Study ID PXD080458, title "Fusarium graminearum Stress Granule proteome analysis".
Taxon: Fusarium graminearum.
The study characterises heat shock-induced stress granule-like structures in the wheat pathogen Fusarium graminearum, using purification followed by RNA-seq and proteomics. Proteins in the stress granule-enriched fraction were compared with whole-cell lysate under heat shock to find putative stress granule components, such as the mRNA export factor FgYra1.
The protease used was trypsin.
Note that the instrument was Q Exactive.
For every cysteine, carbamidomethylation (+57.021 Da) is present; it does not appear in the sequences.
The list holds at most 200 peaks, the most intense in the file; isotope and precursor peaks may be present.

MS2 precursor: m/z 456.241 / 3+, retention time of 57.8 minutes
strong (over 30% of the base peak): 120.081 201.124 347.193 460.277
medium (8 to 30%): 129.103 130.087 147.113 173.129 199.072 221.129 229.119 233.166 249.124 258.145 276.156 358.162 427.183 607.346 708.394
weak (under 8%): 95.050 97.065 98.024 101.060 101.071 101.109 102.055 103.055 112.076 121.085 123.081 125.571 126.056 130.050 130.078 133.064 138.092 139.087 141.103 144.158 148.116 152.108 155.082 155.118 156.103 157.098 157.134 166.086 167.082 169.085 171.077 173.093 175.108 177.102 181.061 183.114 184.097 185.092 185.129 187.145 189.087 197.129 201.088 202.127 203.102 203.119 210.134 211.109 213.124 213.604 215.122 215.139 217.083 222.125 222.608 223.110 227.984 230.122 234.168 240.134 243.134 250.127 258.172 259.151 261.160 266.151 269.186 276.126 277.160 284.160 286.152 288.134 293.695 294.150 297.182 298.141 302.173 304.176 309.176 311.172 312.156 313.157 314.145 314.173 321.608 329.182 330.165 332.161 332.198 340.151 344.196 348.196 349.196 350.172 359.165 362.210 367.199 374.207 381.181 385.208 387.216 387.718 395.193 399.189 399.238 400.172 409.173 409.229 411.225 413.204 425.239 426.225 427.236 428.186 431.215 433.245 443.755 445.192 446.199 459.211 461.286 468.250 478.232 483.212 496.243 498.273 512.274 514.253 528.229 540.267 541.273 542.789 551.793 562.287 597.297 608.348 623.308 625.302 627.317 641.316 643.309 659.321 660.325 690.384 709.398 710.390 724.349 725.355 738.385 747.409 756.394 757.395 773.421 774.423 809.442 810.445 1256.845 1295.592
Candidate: DLESLTTFIAEK
Estimated probability: 0.99
PTMs: none | Share of listed intensity explained: 77% | Bond coverage: 10 of 11 | Protein: protein disulfide-isomerase (FUG_LOCUS122192, A0A2H3HTR9) | Residues: 117-128
Assigned peaks: imm. K at 101.109 | imm. E at 102.055 | imm. F at 120.081 | imm. F M+1 at 121.085 | y1-H2O at 129.103 | y1-NH3 at 130.087 | y1 at 147.113 | y1 M+1 at 148.116 | int(IA-CO) at 157.134 | int(AE-CO) at 173.093 | int(TT-CO) at 175.108 | int(TT-H2O) at 185.092 | int(IA) at 185.129 | int(LT-CO) at 187.145 | int(ES-CO) at 189.087 | int(LT-H2O) at 197.129 | int(ES-H2O) at 199.072 | int(AE) at 201.088 | a2 at 201.124 | a2 M+1 at 202.127 | int(TT) at 203.102 | b2-H2O at 211.109 | int(LT) at 215.139 | int(ES) at 217.083 | int(TF-CO) at 221.129 | b2 at 229.119 | b2 M+1 at 230.122 | int(FI-CO) at 233.166 | int(FI-CO) M+1 at 234.168 | int(LE) at 243.134 | int(TF) at 249.124 | int(TF) M+1 at 250.127 | y2-H2O at 258.145 | y2-H2O M+1 at 259.151 | int(FI) at 261.160 | y2 at 276.156 | y2 M+1 at 277.160 | int(SLT-H2O) at 284.160 | int(SLT) at 302.173 | y5^2 at 304.176 | int(IAE) at 314.173 | y3-H2O at 329.182 | a3 at 330.165 | int(TTF-H2O) at 332.161 | int(FIA) at 332.198 | b3-H2O at 340.151 | int(TFI-H2O) at 344.196 | y3 at 347.193 | y3 M+1 at 348.196 | y3 M+2 at 349.196 | int(TTF) at 350.172 | b3 at 358.162 | b3 M+1 at 359.165 | int(TFI) at 362.210 | b4-H2O at 427.183 | b4-H2O M+1 at 428.186 | int(ESLT) at 431.215 | int(TFIA) at 433.245 | b4 at 445.192 | b4 M+1 at 446.199 | y4 at 460.277 | b5-H2O at 540.267 | b5-H2O M+1 at 541.273 | y5 at 607.346 | y5 M+1 at 608.348 | b6-H2O at 641.316 | b6 at 659.321 | y6-H2O at 690.384 | y6 at 708.394 | y6 M+1 at 709.398 | y7 at 809.442 | y7 M+1 at 810.445